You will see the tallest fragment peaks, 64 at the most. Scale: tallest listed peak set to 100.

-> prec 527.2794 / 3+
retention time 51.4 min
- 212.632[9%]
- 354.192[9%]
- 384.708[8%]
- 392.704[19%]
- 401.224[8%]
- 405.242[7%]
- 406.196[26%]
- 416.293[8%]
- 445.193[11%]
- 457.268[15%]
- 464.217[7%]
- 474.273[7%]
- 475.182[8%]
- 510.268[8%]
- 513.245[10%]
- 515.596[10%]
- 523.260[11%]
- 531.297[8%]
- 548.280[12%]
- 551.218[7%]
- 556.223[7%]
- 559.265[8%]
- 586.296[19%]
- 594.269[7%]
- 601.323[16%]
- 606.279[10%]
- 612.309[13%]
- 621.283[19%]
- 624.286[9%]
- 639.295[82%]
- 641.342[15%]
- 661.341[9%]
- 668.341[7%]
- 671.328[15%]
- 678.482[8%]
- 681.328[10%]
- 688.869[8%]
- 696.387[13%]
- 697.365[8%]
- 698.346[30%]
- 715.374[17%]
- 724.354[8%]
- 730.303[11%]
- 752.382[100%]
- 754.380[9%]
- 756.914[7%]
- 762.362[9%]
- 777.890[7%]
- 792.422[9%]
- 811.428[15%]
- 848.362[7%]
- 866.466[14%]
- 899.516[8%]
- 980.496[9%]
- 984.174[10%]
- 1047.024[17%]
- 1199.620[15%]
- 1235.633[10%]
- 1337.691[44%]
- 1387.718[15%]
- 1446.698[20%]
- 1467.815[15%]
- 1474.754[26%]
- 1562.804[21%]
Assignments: 639.295 y5; 752.382 y6 +L; 1337.691 y11; 601.323 b5; 715.374 b6 +N; 1199.620 b10; 621.283 y5-H2O; 697.365 b6-H2O; 698.346 b6-NH3; 811.428 b7-NH3
Best hit: NKTKENILEEFSK (near certain, 99%)
Modified residues: none | Molecular formula: C69H114N18O24 | Calculated monoisotopic mass: 1578.8253 Da | Precursor error: -5.7 ppm | Matched intensity: 37% | Bond coverage: 6 of 12 | Protein: Heterogeneous nuclear ribonucleoprotein R (HNRNPR, O43390) | Position in protein: 256-268 | Taxon: Homo sapiens | Neutral mass: 1578.816 Da | Order not fixed by the main ion series: N1-K2, T3-E5, F11-K13

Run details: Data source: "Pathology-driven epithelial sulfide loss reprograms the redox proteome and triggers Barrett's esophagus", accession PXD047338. Organism(s): Homo sapiens. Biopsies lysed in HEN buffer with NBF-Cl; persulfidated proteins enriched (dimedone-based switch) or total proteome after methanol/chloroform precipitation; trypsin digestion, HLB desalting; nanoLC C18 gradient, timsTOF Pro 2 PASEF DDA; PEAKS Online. Protease used: trypsin. Acquired on timsTOF Pro 2.